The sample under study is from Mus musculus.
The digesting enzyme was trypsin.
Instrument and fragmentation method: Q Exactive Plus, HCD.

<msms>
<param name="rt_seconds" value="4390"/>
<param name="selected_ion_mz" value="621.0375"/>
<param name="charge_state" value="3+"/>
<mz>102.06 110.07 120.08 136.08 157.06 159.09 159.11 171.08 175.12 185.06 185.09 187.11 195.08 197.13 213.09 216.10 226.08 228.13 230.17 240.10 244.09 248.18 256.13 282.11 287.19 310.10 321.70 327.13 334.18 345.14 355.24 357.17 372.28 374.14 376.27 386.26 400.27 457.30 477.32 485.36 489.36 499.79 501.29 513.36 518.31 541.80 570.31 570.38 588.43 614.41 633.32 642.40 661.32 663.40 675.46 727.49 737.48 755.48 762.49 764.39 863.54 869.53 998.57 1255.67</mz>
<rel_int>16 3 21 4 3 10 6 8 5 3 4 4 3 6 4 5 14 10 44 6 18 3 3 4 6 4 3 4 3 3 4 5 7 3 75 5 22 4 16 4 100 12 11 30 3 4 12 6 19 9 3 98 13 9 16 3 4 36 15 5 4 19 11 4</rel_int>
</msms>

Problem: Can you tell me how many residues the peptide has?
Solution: Its length is 13 residues.

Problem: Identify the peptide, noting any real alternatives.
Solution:
1) (tmt)-GILEINETSSVLK(tmt) 99%

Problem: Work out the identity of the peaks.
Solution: 376.27 [y1], 489.36 [y2], 588.43 [y3], 675.46 [y4], 762.49 [y5], 863.54 [y6], 287.19 [b1], 400.27 [b2], 513.36 [b3], 642.40 [b4], 755.48 [b5], 869.53 [b6], 998.57 [b7], 737.48 [b5-H2O], 1255.67 [b10-H2O], 372.28 [a2], 485.36 [a3], 614.41 [a4], 727.49 [a5], 159.11 [int(SV-CO)], 187.11 [int(SV)], 216.10 [int(NE-CO)], 226.08 [int(NE-H2O)], 228.13 [int(IN)], 244.09 [int(NE)], 327.13 [int(NET-H2O)], 345.14 [int(NET)], 357.17 [int(EIN)], 102.06 [Imm-E], 230.17 [intact tag]